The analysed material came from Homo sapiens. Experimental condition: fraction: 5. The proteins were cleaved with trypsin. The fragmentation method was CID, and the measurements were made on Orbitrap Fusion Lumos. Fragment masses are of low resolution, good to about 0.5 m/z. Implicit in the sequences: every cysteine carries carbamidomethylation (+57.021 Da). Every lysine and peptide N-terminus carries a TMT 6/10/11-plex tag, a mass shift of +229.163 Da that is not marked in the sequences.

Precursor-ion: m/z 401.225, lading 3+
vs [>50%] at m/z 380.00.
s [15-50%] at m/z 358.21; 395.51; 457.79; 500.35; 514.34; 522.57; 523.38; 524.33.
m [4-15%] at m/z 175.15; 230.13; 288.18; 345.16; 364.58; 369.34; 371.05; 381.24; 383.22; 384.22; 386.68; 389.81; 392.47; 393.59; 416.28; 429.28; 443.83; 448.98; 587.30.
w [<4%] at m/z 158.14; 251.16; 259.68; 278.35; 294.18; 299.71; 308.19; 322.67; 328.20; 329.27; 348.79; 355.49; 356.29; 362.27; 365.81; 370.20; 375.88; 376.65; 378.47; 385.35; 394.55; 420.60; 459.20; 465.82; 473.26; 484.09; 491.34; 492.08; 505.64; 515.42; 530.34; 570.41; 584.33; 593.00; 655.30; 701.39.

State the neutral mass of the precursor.
1200.653 Da. Working: subtract the proton mass 1.00728 from the m/z, then multiply by 3.

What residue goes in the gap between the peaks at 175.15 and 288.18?
The observed gap, 113.03, agrees with the residue mass of leucine or isoleucine (L/I), 113.08.

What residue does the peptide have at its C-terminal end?
R, arginine.

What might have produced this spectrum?
DRNGNQLR, very high, 99%

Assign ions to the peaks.
precursor-H2O+++ = 395.51; b6++ = 457.79; b7++ = 514.34; y7++ = 429.28; y1+ = 175.15; b1+ = 345.16; y3+ = 416.28; y2+ = 288.18; y6+ = 701.39; y4+ = 530.34